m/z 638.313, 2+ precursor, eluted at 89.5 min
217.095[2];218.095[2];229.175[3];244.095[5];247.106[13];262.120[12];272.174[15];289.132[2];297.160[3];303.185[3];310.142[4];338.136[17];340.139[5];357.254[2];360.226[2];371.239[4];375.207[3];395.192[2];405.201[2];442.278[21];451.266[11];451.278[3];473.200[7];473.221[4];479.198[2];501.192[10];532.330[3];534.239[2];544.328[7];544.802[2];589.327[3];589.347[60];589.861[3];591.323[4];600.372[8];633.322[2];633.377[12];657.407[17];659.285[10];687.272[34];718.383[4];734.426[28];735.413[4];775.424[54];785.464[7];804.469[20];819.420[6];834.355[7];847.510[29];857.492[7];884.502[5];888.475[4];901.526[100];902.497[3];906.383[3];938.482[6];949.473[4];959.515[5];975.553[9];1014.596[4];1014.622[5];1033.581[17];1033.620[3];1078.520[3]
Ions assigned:
272.174: y2
371.239: y3
442.278: y4
589.347: y5
775.424: y6
938.482: y7
338.136: b3
501.192: b4
687.272: b5
834.355: b6
310.142: a3
473.200: a4
659.285: a5
Match: [Gln->pyro-Glu]-QPEYWFAVPR
Confidence: 0.99
Modified residues: cyclisation to pyroglutamate on the N-terminus
Elemental formula: C63H82N14O15
Monoisotopic mass: 1274.6084 Da
Explained intensity: 37%
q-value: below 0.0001
Protein match: Nuclear receptor coactivator 7 (NCOA7, Q8NI08)
Stretches of unproven order: Q1-E3, P9-R10

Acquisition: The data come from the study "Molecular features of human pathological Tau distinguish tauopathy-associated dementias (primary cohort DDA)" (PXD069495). The sample is from Homo sapiens. The sample: material: cerebral cortex; clinical group: chronic traumatic encephalopathy; extract: sarkosyl-insoluble fraction. The proteins were cleaved with trypsin. What were the spectra measured on? timsTOF Pro.